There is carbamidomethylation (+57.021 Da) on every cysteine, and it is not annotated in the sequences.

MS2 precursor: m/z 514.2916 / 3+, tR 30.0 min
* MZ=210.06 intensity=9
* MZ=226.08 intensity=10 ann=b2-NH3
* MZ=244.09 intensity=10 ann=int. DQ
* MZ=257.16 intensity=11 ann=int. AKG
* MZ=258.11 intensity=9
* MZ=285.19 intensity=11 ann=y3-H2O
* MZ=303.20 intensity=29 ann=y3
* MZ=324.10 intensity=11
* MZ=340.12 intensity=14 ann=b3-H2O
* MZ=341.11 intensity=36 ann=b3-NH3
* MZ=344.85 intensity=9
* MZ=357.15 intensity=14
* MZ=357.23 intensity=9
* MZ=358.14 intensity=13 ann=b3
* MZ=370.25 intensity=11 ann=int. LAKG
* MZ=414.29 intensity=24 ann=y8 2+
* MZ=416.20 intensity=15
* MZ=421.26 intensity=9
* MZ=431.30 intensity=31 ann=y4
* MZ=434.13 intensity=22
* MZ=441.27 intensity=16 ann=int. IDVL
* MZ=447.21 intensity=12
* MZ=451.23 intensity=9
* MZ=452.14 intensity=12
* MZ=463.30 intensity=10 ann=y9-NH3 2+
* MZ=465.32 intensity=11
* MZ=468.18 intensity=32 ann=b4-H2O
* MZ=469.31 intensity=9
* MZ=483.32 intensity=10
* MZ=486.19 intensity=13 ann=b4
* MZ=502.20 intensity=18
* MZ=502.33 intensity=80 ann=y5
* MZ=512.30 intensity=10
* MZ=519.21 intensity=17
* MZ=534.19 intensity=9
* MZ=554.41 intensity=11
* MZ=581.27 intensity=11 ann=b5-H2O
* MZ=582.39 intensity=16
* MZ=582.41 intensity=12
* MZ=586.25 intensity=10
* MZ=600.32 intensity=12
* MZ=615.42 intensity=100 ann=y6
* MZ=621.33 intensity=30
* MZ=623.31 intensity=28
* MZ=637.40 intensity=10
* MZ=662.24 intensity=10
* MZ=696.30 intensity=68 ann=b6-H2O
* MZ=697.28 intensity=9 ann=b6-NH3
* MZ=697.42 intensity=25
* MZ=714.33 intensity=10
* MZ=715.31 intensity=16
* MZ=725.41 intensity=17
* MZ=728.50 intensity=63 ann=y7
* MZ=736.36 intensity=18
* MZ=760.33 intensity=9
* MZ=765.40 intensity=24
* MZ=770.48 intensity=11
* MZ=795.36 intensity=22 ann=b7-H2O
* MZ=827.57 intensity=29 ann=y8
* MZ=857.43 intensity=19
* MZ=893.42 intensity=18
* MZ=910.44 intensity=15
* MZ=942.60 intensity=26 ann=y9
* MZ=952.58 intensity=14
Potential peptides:
1. QNDQIDVLLAKGVK, probability 99%
Mods: none
Formula: C67H117N19O22
Share of listed intensity explained: 55%
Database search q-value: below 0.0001
From protein: D-galactose/methyl-galactoside binding periplasmic protein MglB (mglB, P0AEE5)
Position in protein: 71-84
Organism: Escherichia coli
Measured neutral mass: 1539.853 Da
Residues whose order the peaks leave open: Q1-D3, G12-K14

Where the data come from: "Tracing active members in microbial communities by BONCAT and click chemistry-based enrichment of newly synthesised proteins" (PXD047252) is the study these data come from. Organisms in this study: Saccharomyces cerevisiae and Escherichia coli str. K-12 substr. W3110. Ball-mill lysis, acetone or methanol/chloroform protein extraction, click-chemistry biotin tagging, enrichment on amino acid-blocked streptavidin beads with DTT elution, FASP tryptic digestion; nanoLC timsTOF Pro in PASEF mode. Experimental condition: extract: newly synthesised protein eluate (amino acid-blocked streptavidin beads). The enzyme used for digestion was trypsin. Acquisition was done on Bruker Daltonics timsTOF series.